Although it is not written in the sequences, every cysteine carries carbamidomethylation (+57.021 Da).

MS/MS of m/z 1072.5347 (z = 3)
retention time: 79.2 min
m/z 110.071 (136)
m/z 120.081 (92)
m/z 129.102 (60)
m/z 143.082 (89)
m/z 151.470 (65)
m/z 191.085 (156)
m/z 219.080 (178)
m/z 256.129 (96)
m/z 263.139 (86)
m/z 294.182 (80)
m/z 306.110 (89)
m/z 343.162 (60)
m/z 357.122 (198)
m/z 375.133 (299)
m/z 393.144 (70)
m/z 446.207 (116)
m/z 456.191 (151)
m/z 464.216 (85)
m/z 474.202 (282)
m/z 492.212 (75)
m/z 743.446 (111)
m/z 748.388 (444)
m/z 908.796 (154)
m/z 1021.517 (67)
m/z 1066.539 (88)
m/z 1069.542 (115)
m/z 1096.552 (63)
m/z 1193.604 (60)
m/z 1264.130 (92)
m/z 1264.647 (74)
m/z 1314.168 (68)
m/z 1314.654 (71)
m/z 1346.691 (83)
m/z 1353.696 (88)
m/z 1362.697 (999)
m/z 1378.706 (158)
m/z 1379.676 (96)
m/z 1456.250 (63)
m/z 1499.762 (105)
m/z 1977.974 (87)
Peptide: SMSSVPTGLEEEVLQHIGQTASSVPLEDFK
How sure: very likely, 90%
Molecular formula: C139H223N35O50S; Calculated mass: 3214.5704 Da; Precursor mass error: +3.7 ppm; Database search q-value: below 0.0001; Measured neutral mass: 3214.582 Da; Residues whose order the peaks leave open: S1-M2, T7-Q19, T20-A21, S22-V24, P25-D28, F29-K30
Fragment annotation: {"110.071": "H immonium", "120.081": "F immonium", "129.102": "y(1)-H2O", "191.085": "a(2)", "219.080": "b(2)", "256.129": "int. PTG", "294.182": "y(2)", "306.110": "b(3)", "375.133": "b(4)-H2O", "393.144": "b(4)", "464.216": "a(5)", "474.202": "b(5)-H2O", "492.212": "b(5)", "748.388": "y(6)", "1021.517": "y(9)", "1066.539": "p-H2O³⁺", "1193.604": "y(11)", "1314.168": "y(24)²⁺", "1353.696": "y(25)-H2O²⁺", "1362.697": "y(25)²⁺"}

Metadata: Derived from Scophthalmus maximus. The sample: material: liver lipid droplets; time: 48 hours post-injection; treatment: PBS injection (control). Protein digestion was performed with trypsin. Instrument: Q Exactive HF; fragmentation: HCD.